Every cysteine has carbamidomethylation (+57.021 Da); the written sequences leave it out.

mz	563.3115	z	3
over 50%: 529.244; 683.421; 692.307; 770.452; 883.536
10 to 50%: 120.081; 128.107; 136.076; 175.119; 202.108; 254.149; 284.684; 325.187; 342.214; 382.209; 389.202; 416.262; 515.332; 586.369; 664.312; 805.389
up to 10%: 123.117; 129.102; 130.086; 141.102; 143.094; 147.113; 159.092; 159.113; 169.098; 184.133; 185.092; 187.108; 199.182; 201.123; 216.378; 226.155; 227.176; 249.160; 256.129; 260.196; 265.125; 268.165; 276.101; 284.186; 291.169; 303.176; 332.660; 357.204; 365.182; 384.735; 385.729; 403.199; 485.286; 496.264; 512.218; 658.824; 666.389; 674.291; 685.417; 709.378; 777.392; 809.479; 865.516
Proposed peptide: [+26.0157]-INAGM[+15.9949]YILSPAVLQR
Confidence: probable
Modified residues: an acetaldehyde adduct on the N-terminus and oxidation on M5; Explained intensity: 76%; Cleavages seen: 13 of 14; Source protein: Mannose-1-phosphate guanylyltransferase catalytic subunit beta (Gmppb, Q8BTZ7); Location: 171-185; Protein's organism: Mus musculus; Neutral mass: 1686.913 Da
Peaks accounted for: 136.076 is immonium Y; 141.102 is int. PA-CO; 169.098 is int. PA; 175.119 is y1; 185.092 is int. SP; 199.182 is int. IL-CO; 201.123 is int. LS; 226.155 is a2; 227.176 is int. IL; 254.149 is b2; 256.129 is int. SPA; 268.165 is int. PAV; 276.101 is int. AGM[+15.9949]; 303.176 is y2; 325.187 is b3; 342.214 is y6++; 365.182 is b4-NH3; 382.209 is b4; 385.729 is y7++; 416.262 is y3; 512.218 is b5-NH3; 515.332 is y4; 529.244 is b5; 586.369 is y5; 664.312 is a6; 666.389 is y6-NH3; 674.291 is b6-H2O; 683.421 is y6; 692.307 is b6; 709.378 is y13-NH3++; 770.452 is y7; 777.392 is a7; 805.389 is b7; 883.536 is y8

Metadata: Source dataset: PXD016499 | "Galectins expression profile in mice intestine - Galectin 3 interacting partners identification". The sample under study is from Mus musculus. Conditions of this sample: strain: C57BL/6; material: jejunum enterocytes. Protease: trypsin. Dissociation method: HCD.